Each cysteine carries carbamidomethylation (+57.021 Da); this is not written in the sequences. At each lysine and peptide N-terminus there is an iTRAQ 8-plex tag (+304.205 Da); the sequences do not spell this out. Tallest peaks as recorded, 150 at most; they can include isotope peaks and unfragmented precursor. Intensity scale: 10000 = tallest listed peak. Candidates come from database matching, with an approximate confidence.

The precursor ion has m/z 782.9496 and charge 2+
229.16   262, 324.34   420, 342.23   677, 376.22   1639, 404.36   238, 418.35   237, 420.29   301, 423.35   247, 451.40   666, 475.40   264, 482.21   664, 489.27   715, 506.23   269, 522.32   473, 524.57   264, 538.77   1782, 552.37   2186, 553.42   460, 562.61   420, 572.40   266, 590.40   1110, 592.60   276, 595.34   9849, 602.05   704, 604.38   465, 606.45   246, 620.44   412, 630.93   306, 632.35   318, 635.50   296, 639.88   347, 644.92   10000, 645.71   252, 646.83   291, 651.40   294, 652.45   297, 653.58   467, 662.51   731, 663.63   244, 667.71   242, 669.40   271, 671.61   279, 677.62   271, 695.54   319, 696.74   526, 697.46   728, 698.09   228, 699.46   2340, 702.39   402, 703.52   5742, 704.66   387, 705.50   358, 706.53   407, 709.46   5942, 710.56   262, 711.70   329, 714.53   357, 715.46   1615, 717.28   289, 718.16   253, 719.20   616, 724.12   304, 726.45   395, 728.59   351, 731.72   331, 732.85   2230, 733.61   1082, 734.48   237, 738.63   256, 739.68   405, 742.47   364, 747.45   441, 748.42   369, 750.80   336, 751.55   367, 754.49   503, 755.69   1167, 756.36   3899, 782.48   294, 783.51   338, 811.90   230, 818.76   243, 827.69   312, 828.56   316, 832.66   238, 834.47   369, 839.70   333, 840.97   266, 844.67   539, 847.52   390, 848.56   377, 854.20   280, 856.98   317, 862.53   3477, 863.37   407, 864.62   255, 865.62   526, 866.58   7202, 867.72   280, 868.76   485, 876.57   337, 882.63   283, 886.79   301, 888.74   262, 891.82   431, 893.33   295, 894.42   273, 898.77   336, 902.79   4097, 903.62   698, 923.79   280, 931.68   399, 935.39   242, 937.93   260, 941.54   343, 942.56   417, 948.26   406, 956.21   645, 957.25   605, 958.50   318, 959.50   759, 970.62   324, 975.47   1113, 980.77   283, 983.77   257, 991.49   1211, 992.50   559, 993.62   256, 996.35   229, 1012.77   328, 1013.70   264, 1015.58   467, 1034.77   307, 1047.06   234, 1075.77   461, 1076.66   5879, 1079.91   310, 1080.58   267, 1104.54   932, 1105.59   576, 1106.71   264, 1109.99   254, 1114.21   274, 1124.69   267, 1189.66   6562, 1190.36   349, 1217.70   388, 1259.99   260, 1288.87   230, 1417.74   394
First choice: RIEM(ox)YTK
Estimated confidence: strong, 90%
Lower-ranked matches: -
Modified residues: oxidation on M4; Chemical formula: C55[13C]14H117N17[15N]2O19S; Calculated monoisotopic mass: 1563.8904 Da; Bond coverage: 6 of 6; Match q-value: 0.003; Neutral mass: 1563.885 Da
Assignments: 451.40 (y1) | 552.37 (y2) | 553.42 (y2 M+1) | 697.46 (y3-H2O) | 703.52 (b3) | 704.66 (b3 M+1) | 715.46 (y3) | 862.53 (y4) | 863.37 (y4 M+1) | 991.49 (y5) | 992.50 (y5 M+1) | 1104.54 (y6) | 1105.59 (y6 M+1)

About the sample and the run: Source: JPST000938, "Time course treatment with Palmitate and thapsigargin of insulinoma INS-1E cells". Sample source (organism): Rattus rattus. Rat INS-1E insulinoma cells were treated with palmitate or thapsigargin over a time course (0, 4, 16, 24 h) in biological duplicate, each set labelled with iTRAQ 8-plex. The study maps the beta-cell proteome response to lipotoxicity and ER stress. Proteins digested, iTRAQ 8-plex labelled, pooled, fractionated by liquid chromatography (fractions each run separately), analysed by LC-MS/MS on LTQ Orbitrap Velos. Conditions of this sample: material: INS-1E insulinoma cells; strain: INS-1E. Digestion was done with trypsin. Instrument used: LTQ Orbitrap Velos. Fragmentation used: CID. Fragment m/z values are accurate only to about 0.5.